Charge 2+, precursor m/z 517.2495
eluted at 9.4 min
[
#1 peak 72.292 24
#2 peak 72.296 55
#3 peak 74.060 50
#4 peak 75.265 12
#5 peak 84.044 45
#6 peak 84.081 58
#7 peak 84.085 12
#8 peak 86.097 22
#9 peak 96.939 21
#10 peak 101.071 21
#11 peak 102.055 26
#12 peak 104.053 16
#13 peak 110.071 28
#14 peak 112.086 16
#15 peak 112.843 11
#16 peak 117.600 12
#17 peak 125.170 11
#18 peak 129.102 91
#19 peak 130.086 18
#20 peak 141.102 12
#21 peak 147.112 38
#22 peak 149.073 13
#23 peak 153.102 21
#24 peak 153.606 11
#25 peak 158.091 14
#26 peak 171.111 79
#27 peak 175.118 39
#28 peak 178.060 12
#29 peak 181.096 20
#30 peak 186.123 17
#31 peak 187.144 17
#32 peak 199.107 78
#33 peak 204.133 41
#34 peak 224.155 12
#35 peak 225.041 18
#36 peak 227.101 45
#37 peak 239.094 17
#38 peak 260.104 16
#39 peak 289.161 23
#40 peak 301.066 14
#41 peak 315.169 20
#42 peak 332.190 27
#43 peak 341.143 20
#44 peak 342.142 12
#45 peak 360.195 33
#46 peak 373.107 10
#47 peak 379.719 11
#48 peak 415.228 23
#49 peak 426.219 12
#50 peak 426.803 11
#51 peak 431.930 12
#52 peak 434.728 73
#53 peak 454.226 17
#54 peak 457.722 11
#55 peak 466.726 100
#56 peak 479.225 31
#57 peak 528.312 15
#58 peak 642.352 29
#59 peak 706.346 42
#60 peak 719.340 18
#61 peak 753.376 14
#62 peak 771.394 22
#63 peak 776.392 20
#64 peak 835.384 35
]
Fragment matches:
- y1 +K, 147.11
- y2 +G, 204.13
- y3 +Q, 332.19
- y4 +M[Oxidation], 479.23
- y6 +NI, 706.35
- y7 +E, 835.38
- y8^2 +P, 466.73
- b2 +TP, 199.11
- y1-H2O, 129.10
- y1-NH3, 130.09
- y2-H2O, 186.12
- y3-NH3, 315.17
- y4-CH4SO, 415.23
- y5-CH4SO, 528.31
- y6-CH4SO, 642.35
- y7-CH4SO, 771.39
- y8-CH4SO^2, 434.73
- y8-H2O^2, 457.72
- b2-H2O, 181.10
- a1, 74.06
- a2, 171.11
- internal PEN, 341.14
- internal PENI, 454.23
- immonium E-H2O, 84.04
- immonium K-NH3, 84.08
- immonium L/I, 86.10
- immonium Q, 101.07
- immonium E, 102.06
- immonium M, 104.05
Plausible peptides: {"TPENIM[Oxidation]QGK": "99%"}
Modified residues: oxidation on M6
Calculated monoisotopic mass: 1032.4910 Da
Mass error: -6.3 ppm
Share of listed intensity explained: 63%
Backbone bonds with an ion: 7 of 8
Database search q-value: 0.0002
From protein: Putative Cytochrome c (NITMOv2_0739, A0A0K2G8B3)
Position in protein: 132-140
Neutral mass: 1032.484 Da
Order not shown by the fragments: N4-I5

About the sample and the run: The biological source of the sample is Nitrospira moscoviensis. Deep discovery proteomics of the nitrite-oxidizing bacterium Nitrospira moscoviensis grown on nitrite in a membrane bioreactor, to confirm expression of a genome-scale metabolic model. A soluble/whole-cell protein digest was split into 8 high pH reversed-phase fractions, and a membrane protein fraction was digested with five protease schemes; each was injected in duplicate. The sample: run type: fraction series; strain: M-1; genome: NZ_CP011801.1; material: cells; medium: NOB mineral salts medium with nitrite; setting: membrane bioreactor, steady state; extract: soluble protein fraction, high pH reversed-phase fractionated; fraction: high pH fraction 2. Proteolysis was carried out with trypsin. Tandem mass spectra were obtained on Q Exactive.